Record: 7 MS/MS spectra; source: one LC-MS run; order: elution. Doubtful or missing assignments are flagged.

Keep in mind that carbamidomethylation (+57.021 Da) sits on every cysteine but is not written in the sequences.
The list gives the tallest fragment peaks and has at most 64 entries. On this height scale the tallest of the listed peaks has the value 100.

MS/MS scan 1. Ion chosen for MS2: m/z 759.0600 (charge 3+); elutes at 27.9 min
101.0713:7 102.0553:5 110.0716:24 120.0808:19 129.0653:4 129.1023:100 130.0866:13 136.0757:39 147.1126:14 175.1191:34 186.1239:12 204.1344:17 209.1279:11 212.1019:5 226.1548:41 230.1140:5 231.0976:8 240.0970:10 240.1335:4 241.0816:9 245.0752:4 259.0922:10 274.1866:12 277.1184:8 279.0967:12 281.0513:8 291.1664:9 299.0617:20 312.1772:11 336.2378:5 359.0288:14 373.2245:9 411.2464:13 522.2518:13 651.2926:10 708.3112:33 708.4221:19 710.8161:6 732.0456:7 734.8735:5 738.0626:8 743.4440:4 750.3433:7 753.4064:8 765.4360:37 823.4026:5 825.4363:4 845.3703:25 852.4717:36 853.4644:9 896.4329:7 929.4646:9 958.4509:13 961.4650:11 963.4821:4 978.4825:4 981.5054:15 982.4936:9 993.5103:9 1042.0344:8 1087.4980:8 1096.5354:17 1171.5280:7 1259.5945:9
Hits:
1. KPKFELGKLM[+15.9949]ELHGEGSSSGK	99%
Precursor mass error: -4.2 ppm
Backbone bonds with an ion: 13 of 20
Assignments:
* 102.0553 = Imm-E
* 110.0716 = Imm-H
* 120.0808 = Imm-F
* 129.1023 = y1-H2O
* 130.0866 = y1-NH3
* 147.1126 = y1
* 186.1239 = y2-H2O
* 204.1344 = y2
* 209.1279 = b2-NH3
* 226.1548 = b2
* 291.1664 = y3
* 336.2378 = b3-H2O
* 373.2245 = internal PKF
* 522.2518 = y6
* 651.2926 = y7
* 708.3112 = y8
* 743.4440 = b6
* 823.4026 = y16++
* 845.3703 = y9
* 929.4646 = y18-CH4SO++
* 958.4509 = y10
* 961.4650 = y18++
* 1087.4980 = y11

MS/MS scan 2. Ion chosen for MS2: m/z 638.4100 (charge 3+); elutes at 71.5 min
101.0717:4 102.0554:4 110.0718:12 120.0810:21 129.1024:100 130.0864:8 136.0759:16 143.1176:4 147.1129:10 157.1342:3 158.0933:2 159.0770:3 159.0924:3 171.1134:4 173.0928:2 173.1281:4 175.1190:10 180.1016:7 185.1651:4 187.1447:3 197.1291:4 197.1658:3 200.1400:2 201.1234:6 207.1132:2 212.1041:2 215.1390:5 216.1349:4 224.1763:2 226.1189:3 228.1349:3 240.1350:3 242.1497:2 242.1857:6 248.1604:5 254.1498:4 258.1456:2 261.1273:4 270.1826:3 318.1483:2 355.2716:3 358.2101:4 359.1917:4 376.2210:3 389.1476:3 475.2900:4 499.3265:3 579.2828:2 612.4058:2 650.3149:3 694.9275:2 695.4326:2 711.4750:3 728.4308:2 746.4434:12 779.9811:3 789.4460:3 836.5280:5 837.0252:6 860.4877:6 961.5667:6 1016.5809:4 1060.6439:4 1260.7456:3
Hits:
1. IKLGLKSLVSKGTLVQTK	50%
2. IKLGIKSLVSKGTLVQTK	50%
Assignments, assuming the first:
* 101.0717 = Imm-Q
* 129.1024 = y1-H2O
* 130.0864 = y1-NH3
* 147.1129 = y1
* 180.1016 = y3-NH3++
* 224.1763 = b2-H2O
* 242.1857 = b2
* 248.1604 = y2
* 355.2716 = b3
* 358.2101 = y3-H2O
* 359.1917 = y3-NH3
* 376.2210 = y3
* 475.2900 = y4
* 694.9275 = y13++
* 695.4326 = y13++ 13C
* 728.4308 = y7-H2O
* 746.4434 = y7
* 779.9811 = y15++
* 836.5280 = y16++
* 837.0252 = y16++ 13C
* 961.5667 = y9
* 1060.6439 = y10
* 1260.7456 = y12

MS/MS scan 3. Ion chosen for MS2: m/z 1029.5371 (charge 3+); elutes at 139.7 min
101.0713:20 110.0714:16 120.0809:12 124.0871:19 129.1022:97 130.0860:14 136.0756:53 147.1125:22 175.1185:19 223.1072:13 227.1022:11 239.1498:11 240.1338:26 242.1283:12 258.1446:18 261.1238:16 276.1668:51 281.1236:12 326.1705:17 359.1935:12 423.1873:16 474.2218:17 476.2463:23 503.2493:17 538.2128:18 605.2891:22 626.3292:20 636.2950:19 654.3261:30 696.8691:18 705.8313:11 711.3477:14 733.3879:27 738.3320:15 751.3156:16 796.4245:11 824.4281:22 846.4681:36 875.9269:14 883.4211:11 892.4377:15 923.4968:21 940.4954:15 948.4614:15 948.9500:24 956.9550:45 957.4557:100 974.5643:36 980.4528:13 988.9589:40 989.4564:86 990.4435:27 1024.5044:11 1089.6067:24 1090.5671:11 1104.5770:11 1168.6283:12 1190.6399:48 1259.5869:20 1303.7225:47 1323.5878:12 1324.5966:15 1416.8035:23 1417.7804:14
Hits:
1. YSQKEDKYEEEIKILTDKLKEAETR	99%
Precursor mass error: +2.4 ppm
Backbone bonds with an ion: 14 of 24
Assignments:
* 101.0713 = Imm-Q
* 136.0756 = Imm-Y
* 175.1185 = y1
* 223.1072 = a2
* 276.1668 = y2
* 476.2463 = y4
* 605.2891 = y5
* 636.2950 = b5
* 733.3879 = y6
* 751.3156 = b6
* 846.4681 = y7
* 892.4377 = b14++
* 974.5643 = y8
* 1089.6067 = y9
* 1104.5770 = y18++
* 1168.6283 = y19++
* 1190.6399 = y10
* 1303.7225 = y11
* 1416.8035 = y12

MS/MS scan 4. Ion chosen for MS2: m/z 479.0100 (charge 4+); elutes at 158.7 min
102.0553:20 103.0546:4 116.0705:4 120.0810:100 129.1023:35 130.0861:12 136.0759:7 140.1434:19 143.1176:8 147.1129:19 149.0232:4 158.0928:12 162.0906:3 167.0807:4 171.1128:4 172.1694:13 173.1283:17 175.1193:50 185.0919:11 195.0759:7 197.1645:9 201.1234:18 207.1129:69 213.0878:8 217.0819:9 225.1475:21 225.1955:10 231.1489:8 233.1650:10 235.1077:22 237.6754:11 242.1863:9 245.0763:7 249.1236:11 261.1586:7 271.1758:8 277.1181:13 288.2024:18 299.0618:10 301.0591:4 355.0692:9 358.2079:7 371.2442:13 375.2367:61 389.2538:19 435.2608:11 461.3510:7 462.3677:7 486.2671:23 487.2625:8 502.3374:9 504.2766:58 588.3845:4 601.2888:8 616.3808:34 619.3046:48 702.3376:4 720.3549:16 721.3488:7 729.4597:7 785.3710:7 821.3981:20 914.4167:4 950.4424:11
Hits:
1. KLFIGGLSFETTDESLR	90%
Precursor mass error: +8.7 ppm
Backbone bonds with an ion: 13 of 16
Assignments:
* 102.0553 = Imm-E
* 120.0810 = Imm-F
* 143.1176 = internal IG-CO
* 158.0928 = y1-NH3
* 171.1128 = internal IG
* 173.1283 = internal LS-CO
* 175.1193 = y1
* 201.1234 = internal LS
* 207.1129 = internal SF-CO
* 217.0819 = internal TD
* 233.1650 = internal LF-CO
* 235.1077 = internal SF
* 242.1863 = b2
* 245.0763 = internal DE
* 249.1236 = internal FE-CO
* 261.1586 = internal LF
* 271.1758 = y2-NH3
* 277.1181 = internal FE
* 288.2024 = y2
* 358.2079 = y3-NH3
* 371.2442 = b3-H2O
* 375.2367 = y3
* 389.2538 = b3
* 486.2671 = y4-H2O
* 502.3374 = b4
* 504.2766 = y4
* 588.3845 = a6
* 601.2888 = y5-H2O
* 616.3808 = b6
* 619.3046 = y5
* 702.3376 = y6-H2O
* 720.3549 = y6
* 729.4597 = b7
* 821.3981 = y7
* 950.4424 = y8

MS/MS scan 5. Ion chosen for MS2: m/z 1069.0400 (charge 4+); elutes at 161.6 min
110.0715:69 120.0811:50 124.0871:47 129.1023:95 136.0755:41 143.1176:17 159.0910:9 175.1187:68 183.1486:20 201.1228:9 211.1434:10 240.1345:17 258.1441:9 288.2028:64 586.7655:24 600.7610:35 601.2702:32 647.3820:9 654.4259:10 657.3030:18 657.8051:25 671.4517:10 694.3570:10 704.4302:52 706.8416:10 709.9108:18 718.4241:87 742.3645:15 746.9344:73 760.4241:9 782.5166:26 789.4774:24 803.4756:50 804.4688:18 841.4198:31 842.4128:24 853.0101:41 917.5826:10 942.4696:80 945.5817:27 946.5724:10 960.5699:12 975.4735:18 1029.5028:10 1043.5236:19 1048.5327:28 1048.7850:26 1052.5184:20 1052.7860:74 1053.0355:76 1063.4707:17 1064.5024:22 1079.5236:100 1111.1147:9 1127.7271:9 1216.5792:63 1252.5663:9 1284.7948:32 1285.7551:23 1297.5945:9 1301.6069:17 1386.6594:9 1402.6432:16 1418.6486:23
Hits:
1. RGILTLKYPM[+15.9949]EHGIITNWDDMEKIWHHTFYNELR	45%
2. RGILTLKYPMEHGIITNWDDM[+15.9949]EKIWHHTFYNELR	40%
Assignments, assuming the first:
* 110.0715 = Imm-H
* 120.0811 = Imm-F
* 136.0755 = Imm-Y
* 159.0910 = Imm-W
* 175.1187 = y1
* 288.2028 = y2
* 654.4259 = b6
* 694.3570 = y5
* 782.5166 = b7
* 841.4198 = y6
* 942.4696 = y7
* 945.5817 = b8
* 1053.0355 = precursor-CH4SO++++
* 1079.5236 = y8
* 1216.5792 = y9
* 1402.6432 = y10

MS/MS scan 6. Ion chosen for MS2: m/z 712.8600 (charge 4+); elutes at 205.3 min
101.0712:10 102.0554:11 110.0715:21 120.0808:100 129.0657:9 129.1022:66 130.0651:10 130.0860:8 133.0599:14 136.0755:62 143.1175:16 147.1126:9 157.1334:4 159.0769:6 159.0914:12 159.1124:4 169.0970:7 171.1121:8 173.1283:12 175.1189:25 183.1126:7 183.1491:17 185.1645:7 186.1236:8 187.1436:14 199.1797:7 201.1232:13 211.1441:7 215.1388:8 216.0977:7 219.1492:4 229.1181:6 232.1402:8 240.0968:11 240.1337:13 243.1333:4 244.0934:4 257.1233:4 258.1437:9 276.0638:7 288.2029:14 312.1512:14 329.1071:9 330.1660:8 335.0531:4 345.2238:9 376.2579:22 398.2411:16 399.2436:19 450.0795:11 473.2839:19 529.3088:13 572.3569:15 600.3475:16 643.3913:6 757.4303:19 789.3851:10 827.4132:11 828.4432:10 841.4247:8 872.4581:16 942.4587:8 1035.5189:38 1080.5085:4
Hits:
1. VTELQQQPLCTSVN[+0.9840]TIYDNAVQGLR	60%
2. VTELQQ[+0.9840]QPLCTSVNTIYDNAVQGLR	10%
3. VTELQ[+0.9840]QQPLCTSVNTIYDNAVQGLR	10%
4. VTELQQQ[+0.9840]PLCTSVNTIYDNAVQGLR	10%
Assignments, assuming the first:
* 101.0712 = Imm-Q
* 102.0554 = Imm-E
* 136.0755 = Imm-Y
* 173.1283 = a2
* 175.1189 = y1
* 183.1126 = b2-H2O
* 201.1232 = b2
* 288.2029 = y2
* 330.1660 = b3
* 345.2238 = y3
* 398.2411 = internal VQGL
* 473.2839 = y4
* 572.3569 = y5
* 643.3913 = y6
* 757.4303 = y7
* 872.4581 = y8
* 1035.5189 = y9

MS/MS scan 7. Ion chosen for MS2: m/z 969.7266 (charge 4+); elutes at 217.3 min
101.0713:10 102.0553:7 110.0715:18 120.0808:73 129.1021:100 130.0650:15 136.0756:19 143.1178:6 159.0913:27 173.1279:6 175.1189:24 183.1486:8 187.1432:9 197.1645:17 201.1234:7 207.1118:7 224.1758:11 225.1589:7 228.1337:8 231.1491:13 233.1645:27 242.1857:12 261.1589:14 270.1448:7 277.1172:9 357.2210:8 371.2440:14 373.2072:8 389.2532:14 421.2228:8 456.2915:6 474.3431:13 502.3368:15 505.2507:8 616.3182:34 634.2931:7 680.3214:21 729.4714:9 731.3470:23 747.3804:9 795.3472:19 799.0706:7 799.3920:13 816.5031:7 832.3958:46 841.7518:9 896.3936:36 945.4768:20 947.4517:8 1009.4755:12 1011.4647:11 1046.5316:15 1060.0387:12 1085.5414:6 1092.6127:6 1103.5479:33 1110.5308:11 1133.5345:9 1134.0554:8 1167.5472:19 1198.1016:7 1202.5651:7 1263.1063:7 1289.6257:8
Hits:
1. KLFIGGLSFETTDESLRSHFEQWGTLTDCVVM[+15.9949]R	99%
Precursor mass error: +3.0 ppm
Backbone bonds with an ion: 17 of 32
Assignments:
* 101.0713 = Imm-Q
* 102.0553 = Imm-E
* 110.0715 = Imm-H
* 120.0808 = Imm-F
* 159.0913 = Imm-W
* 173.1279 = internal LS-CO
* 175.1189 = y1
* 201.1234 = internal LS
* 224.1758 = b2-H2O
* 225.1589 = b2-NH3
* 228.1337 = internal IGG
* 233.1645 = internal LF-CO
* 242.1857 = b2
* 261.1589 = internal LF
* 277.1172 = internal FE
* 371.2440 = b3-H2O
* 373.2072 = internal GTLT
* 389.2532 = b3
* 421.2228 = y3
* 456.2915 = y4-CH4SO
* 474.3431 = a4
* 502.3368 = b4
* 505.2507 = y8++
* 680.3214 = y5
* 729.4714 = b7
* 731.3470 = y6-CH4SO
* 795.3472 = y6
* 799.0706 = b21+++
* 816.5031 = b8
* 832.3958 = y7-CH4SO
* 841.7518 = b22+++
* 896.3936 = y7
* 945.4768 = y8-CH4SO
* 1009.4755 = y8
* 1046.5316 = y9-CH4SO
* 1060.0387 = b19++
* 1092.6127 = b10
* 1103.5479 = y10-CH4SO
* 1110.5308 = y9
* 1167.5472 = y10
* 1198.1016 = b21++
* 1289.6257 = y11-CH4SO

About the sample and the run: Sampled organism(s): Homo sapiens. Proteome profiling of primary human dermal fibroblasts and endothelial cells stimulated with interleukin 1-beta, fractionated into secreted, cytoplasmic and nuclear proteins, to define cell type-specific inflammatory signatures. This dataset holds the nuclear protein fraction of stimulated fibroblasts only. The sample was digested using trypsin. Fragmentation was carried out by HCD.